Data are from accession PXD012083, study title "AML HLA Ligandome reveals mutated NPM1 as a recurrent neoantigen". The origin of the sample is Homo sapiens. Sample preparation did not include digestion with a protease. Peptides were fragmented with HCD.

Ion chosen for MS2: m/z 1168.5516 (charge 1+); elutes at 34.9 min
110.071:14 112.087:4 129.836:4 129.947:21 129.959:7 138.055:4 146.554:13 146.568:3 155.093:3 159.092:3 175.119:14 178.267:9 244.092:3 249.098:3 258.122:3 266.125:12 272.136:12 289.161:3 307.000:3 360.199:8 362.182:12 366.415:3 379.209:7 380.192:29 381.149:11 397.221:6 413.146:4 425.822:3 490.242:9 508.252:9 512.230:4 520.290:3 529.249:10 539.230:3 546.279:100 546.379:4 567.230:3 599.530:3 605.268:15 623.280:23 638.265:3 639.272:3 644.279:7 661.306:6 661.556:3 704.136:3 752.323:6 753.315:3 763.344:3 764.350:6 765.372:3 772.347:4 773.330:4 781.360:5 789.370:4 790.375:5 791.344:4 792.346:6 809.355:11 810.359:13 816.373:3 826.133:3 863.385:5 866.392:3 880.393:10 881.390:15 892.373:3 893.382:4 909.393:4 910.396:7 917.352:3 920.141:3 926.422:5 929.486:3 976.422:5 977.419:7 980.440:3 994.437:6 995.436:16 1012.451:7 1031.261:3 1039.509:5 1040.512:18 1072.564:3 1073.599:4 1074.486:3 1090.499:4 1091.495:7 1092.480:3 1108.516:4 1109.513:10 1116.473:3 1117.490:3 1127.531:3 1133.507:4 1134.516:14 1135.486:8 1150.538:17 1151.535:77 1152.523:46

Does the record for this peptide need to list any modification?
No reportable modification.

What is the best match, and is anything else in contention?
{"EIHQDWANR": 0.99}

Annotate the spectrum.
110.071 is Imm-H; 112.087 is Imm-R-NH3; 159.092 is Imm-W; 175.119 is y(1); 244.092 is internal-QD; 258.122 is internal-WA; 266.125 is internal-HQ; 289.161 is y(2); 360.199 is y(3); 379.209 is internal-IHQ; 380.192 is b(3); 381.149 is internal-HQD; 490.242 is b(4)-H2O; 508.252 is b(4); 529.249 is y(4)-NH3; 546.279 is y(4); 567.230 is internal-HQDW; 605.268 is b(5)-H2O; 623.280 is b(5); 644.279 is y(5)-NH3; 661.306 is y(5); 781.360 is a(6); 789.370 is y(6); 791.344 is b(6)-H2O; 809.355 is b(6); 880.393 is b(7); 909.393 is y(7)-NH3; 926.422 is y(7); 976.422 is b(8)-H2O; 977.419 is b(8)-NH3; 994.437 is b(8); 1039.509 is y(8); 1150.538 is precursor-H2O

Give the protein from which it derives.
Protein BRICK1 (BRK1, Q8WUW1), residues 11 to 19.